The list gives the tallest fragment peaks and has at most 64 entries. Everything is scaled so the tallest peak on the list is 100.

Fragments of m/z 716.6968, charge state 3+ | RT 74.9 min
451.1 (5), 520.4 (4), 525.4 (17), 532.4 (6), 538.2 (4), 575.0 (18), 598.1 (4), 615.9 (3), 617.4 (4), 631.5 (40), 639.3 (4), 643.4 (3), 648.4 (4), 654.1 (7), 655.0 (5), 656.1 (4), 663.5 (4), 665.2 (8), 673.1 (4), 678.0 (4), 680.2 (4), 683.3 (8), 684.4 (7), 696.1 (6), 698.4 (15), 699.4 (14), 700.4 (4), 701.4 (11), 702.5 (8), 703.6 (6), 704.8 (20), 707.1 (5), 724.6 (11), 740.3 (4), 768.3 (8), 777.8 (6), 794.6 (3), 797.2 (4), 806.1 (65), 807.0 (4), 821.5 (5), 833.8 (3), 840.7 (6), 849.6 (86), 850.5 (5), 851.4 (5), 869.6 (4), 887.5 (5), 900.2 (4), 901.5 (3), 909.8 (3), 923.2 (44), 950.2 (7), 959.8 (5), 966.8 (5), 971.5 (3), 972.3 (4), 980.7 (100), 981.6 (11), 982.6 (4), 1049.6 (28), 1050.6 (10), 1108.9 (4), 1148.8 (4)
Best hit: STDFSYWIVPAIEIVHDR (confidence 0.99)
Theoretical neutral mass: 2147.0688 Da
Share of listed intensity explained: 64%
Bond coverage: 10 of 17
Order taken from the database: S1-T2, P10-I12, I14-R18
Fragment ions: y5 = 639.3, y6 = 768.3, y9 = 1049.6, y9++ = 525.4, y10 = 1148.8, y10++ = 575.0, y11++ = 631.5, y12++ = 724.6, y13++ = 806.1, y14++ = 849.6, y15++ = 923.2, y16++ = 980.7, b4 = 451.1, b5 = 538.2, b6 = 701.4, b6-H2O = 683.3, y9 M+1 = 1050.6

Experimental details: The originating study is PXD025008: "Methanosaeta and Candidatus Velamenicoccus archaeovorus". Conditions of this sample: run type: fraction series; organism: Methanosaeta and Candidatus Velamenicoccus archaeovorus (enrichment culture); material: cells; medium: methanogenic medium with limonene as carbon source; extract: 10 000 S pellet (10kS cells); fraction: gel slice 01. Protease for the digest: trypsin. Precursors were fragmented using CID; instrument: LTQ Orbitrap Velos. Low-resolution MS/MS; allow 0.5 m/z on fragment masses.